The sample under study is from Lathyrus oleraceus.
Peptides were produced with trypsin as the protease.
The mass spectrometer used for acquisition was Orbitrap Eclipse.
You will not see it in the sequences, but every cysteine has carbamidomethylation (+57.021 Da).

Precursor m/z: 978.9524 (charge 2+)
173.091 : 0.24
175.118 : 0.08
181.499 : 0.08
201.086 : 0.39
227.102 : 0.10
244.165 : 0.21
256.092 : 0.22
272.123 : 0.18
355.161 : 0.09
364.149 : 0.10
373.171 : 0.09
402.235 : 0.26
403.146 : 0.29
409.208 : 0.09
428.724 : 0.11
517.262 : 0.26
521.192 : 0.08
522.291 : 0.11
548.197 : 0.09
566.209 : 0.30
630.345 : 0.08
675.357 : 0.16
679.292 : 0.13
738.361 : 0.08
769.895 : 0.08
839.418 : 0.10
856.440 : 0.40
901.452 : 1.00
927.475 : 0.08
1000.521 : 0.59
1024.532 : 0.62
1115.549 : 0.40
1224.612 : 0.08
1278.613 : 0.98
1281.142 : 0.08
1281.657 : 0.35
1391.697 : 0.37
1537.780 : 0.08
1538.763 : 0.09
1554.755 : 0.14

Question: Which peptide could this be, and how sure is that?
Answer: DSAEYIYDVPEGWKER
Estimated probability: 99%
Lower-ranked matches: none

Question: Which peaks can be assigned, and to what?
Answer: 173.09 -> AE-CO internal, 175.12 -> y1, 201.09 -> AE internal, 227.10 -> PE internal, 256.09 -> b3-H2O, 364.15 -> AEY internal, 403.15 -> b4, 548.20 -> b5-H2O, 566.21 -> b5, 675.36 -> y5, 679.29 -> b6, 901.45 -> y7, 1000.52 -> y8, 1115.55 -> y9, 1278.61 -> y10, 1391.70 -> y11, 1554.76 -> y12

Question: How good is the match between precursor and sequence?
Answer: A theoretical m/z of 978.9523 puts the error at +0.1 ppm.

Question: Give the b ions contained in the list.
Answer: b4, b5 and b6.